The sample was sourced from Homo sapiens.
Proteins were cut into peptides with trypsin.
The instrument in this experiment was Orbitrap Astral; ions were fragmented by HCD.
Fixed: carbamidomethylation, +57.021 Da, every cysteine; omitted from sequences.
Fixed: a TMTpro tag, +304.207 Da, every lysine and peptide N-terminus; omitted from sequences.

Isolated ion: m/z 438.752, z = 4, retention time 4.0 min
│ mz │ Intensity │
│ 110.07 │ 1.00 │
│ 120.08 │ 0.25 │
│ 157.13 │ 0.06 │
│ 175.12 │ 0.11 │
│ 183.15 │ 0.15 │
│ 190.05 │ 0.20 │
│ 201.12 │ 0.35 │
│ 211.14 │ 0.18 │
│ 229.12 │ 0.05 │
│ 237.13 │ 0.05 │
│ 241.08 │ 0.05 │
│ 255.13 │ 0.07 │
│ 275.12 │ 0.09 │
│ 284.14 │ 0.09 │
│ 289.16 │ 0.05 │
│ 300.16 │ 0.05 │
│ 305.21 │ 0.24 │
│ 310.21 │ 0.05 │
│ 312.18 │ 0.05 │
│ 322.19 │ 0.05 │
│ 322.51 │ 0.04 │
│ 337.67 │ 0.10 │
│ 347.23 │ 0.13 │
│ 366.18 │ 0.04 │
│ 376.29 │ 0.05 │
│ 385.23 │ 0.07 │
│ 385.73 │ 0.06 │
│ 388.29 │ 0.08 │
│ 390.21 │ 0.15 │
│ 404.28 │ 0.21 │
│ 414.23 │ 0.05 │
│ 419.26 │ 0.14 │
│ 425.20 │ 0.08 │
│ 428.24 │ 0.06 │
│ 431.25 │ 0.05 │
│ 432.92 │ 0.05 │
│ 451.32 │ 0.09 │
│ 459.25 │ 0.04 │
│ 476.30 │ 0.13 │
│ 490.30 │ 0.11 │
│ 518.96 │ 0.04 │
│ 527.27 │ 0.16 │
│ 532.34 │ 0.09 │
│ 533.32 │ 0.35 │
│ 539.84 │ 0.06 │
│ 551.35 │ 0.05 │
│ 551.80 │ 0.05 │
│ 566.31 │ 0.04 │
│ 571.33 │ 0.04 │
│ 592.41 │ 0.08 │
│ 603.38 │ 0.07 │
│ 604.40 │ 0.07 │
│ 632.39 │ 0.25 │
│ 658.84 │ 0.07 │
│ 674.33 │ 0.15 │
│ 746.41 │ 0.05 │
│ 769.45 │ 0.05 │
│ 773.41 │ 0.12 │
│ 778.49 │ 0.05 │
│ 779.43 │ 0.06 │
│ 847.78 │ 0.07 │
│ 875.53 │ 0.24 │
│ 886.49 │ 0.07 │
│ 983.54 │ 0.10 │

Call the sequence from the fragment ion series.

The precursor, m/z 438.752 with charge state 4+, has neutral mass 1750.979 Da.

Stepping through the y ions from the C-terminus, beginning from water plus a proton (19.018):
y1 175.12: +156.10 = R
y2 289.16: +114.04 = N
y3 390.21: +101.05 = T
y4 527.27: +137.06 = H
y5 674.33: +147.06 = F
y6 773.41: +99.08 = V
y7 886.49: +113.08 = L/I
y8 983.54: +97.05 = P
MH+ - last y ion: 768.45 = an unread stretch

Take a proton (1.007) as the start and read the b series from the N-terminus:
b1 404.28: +403.27 = V with the terminal +304.21
b2 533.32: +129.04 = E
b3 632.39: +99.07 = V
b4 769.45: +137.06 = H

The sequence assigned to this spectrum is VEVHPLVFHTNR, and its computed mass is 1750.980 Da. These steps cannot tell L from I.

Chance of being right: 0.99
Peak labels:
y1	175.12
y2	289.16
y3	390.21
y4	527.27
y5	674.33
y5 2+	337.67
y6	773.41
y7	886.49
y8	983.54
b1	404.28
b2	533.32
b3	632.39
b4	769.45
b4 2+	385.23
b6 2+	490.30
b7 2+	539.84
y4-H2O 2+	255.13
y9-H2O 2+	551.80
a1	376.29
a3	604.40
int(PL-CO)	183.15
int(EV-CO)	201.12
int(PL)	211.14
int(EV)	229.12
int(VH)	237.13
int(PLV)	310.21
int(EVH)	366.18
imm(H)	110.07
imm(F)	120.08
cleaved tag	305.21